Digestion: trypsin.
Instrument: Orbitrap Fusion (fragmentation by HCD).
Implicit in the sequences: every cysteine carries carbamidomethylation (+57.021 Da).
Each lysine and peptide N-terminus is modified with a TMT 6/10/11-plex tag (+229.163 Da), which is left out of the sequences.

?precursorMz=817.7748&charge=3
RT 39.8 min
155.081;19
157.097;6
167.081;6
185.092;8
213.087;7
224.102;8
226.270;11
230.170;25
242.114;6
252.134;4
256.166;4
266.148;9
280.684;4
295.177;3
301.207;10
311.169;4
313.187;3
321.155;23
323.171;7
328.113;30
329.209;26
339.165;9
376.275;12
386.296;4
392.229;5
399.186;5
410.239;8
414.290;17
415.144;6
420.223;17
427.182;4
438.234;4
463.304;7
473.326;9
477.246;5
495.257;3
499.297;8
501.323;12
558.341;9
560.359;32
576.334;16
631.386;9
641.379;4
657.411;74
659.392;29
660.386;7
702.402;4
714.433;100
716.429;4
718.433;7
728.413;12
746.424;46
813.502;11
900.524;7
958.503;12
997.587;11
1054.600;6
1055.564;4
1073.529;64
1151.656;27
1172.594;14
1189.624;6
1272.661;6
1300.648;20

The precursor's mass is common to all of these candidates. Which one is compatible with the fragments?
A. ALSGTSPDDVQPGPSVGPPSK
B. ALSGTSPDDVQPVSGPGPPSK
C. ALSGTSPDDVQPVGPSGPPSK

A fits best. Ion types: b and y; matched: 23 for A, 20 for B and 20 for C.

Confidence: 99%
Assignments: 155.081 [int(PG)]; 157.097 [int(VG)]; 167.081 [int(SP-H2O)]; 185.092 [int(SP)]; 213.087 [int(PD)]; 224.102 [int(GPS-H2O)]; 230.170 [intact tag]; 242.114 [int(GPS)]; 252.134 [int(PGP)]; 280.684 [y3(2+)]; 301.207 [b1]; 328.113 [int(PDD)]; 329.209 [y4(2+)]; 339.165 [int(PGPS)]; 376.275 [y1]; 386.296 [a2]; 414.290 [b2]; 415.144 [int(SPDD)]; 427.182 [int(PDDV)]; 438.234 [int(PGPSV)]; 463.304 [y2]; 473.326 [a3]; 495.257 [int(PGPSVG)]; 499.297 [y8(2+)]; 501.323 [b3]; 558.341 [b4]; 560.359 [y3]; 576.334 [y10(2+)]; 641.379 [b5-H2O]; 657.411 [y4]; 659.392 [b5]; 714.433 [y5]; 718.433 [a6]; 728.413 [b6-H2O]; 746.424 [b6]; 813.502 [y6]; 958.503 [b8]; 997.587 [y8]; 1054.600 [y9]; 1073.529 [b9]; 1151.656 [y10]; 1172.594 [b10]; 1272.661 [a11]; 1300.648 [b11]